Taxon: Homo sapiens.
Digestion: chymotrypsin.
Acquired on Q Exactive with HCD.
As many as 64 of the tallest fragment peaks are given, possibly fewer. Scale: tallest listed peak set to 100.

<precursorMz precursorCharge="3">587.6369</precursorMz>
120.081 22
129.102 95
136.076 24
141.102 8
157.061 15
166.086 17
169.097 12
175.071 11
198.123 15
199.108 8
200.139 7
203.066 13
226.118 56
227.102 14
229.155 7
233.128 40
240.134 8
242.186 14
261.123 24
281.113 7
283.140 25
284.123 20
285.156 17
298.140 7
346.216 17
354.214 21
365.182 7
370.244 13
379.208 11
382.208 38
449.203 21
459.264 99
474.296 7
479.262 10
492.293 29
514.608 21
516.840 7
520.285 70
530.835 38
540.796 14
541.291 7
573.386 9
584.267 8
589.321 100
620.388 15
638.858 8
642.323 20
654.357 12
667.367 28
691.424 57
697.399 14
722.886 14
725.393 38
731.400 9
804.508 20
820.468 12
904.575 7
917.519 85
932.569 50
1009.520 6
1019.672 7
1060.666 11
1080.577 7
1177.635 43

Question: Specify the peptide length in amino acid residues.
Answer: Residues: 16.

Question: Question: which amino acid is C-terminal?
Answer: Residue: phenylalanine (F).

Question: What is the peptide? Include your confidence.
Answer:
1. SDPQGVPYPEAKIGRF [99%]

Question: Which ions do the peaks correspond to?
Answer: 166.09 = y1+, 379.21 = y3+, 492.29 = y4+, 620.39 = y5+, 691.42 = y6+, 346.22 = y6++, 820.47 = y7+, 917.52 = y8+, 459.26 = y8++, 1080.58 = y9+, 540.80 = y9++, 1177.64 = y10+, 589.32 = y10++, 638.86 = y11++, 667.37 = y12++, 731.40 = y13++, 520.29 = y14+++, 203.07 = b2+, 584.27 = b6+, 722.89 = y13-NH3++, 175.07 = a2+, 198.12 = int. PQ-CO, 199.11 = int. PE-CO, 200.14 = int. AK, 226.12 = int. PQ, 227.10 = int. PE, 233.13 = int. PY-CO, 242.19 = int. KI, 261.12 = int. PY, 283.14 = int. PQG, 285.16 = int. QGV, 298.14 = int. PEA, 370.24 = int. AKIG, 382.21 = int. PQGV, 479.26 = int. PQGVP, 642.32 = int. PQGVPY, 120.08 = Imm-F, 136.08 = Imm-Y